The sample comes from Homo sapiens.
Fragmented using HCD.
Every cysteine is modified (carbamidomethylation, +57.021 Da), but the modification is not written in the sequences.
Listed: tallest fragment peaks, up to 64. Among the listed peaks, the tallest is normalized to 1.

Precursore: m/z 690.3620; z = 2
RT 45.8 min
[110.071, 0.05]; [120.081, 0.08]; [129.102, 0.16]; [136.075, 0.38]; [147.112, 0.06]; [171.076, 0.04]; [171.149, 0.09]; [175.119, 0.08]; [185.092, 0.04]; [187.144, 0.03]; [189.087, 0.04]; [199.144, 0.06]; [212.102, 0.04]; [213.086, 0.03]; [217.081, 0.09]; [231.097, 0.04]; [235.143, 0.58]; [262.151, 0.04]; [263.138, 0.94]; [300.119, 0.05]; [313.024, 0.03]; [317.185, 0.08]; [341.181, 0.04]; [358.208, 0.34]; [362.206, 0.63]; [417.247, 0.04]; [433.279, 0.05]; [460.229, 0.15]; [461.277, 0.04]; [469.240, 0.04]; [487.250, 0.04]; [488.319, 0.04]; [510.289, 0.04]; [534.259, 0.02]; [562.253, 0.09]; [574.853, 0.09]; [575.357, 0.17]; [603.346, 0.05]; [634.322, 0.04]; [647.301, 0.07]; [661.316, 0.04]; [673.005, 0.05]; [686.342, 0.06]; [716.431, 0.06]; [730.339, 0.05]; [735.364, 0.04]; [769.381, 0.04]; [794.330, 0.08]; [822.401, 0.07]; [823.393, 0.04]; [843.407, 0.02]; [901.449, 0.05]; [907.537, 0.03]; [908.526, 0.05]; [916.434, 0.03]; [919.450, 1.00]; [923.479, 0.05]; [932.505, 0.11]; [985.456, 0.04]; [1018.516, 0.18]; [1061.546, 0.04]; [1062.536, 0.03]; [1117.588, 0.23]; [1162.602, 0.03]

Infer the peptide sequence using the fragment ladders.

The precursor, m/z 690.3620 with charge state 2+, has neutral mass 1378.709 Da.

Series: y; read from: C-terminus; start: water plus a proton (19.018):
y1 147.112: +128.094 = K
y3 358.208: +211.096 = perhaps N + P (order unknown)
y4 487.250: +129.042 = E
y5 634.322: +147.072 = F
y6 735.364: +101.042 = T
y7 822.401: +87.037 = S
y8 919.450: +97.049 = P
y9 1018.516: +99.066 = V
y10 1117.588: +99.072 = V
Between the last y ion and the whole peptide (MH+): 262.13 = perhaps V + Y (order unknown)

b series, N-terminal end first, starting from the mass of a proton (1.007):
b2 263.138: +262.131 = perhaps V + Y (order unknown)
b3 362.206: +99.068 = V
b4 461.277: +99.071 = V

From these steps alone: [262.131]VVPSTFE[211.096]K.

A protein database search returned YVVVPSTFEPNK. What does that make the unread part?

262.131: YV, 262.132 by calculation
211.096: PN, 211.096 by calculation
The peptide's calculated mass is 1378.713 Da.

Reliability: confident, 99%
Interpreted peaks: F immonium at 120.081; y1-H2O+ at 129.102; Y immonium at 136.075; y1+ at 147.112; internal-ST-H2O at 171.076; internal-VV-CO at 171.149; internal-PS at 185.092; internal-ST at 189.087; internal-VV at 199.144; internal-PN at 212.102; a2+ at 235.143; b2+ at 263.138; y3-NH3+ at 341.181; y3+ at 358.208; b3+ at 362.206; a4+ at 433.279; y8++ at 460.229; b4+ at 461.277; y4-H2O+ at 469.240; y4+ at 487.250; internal-PSTFE at 562.253; y5+ at 634.322; y6+ at 735.364; y7+ at 822.401; y8+ at 919.450; y9+ at 1018.516; y10+ at 1117.588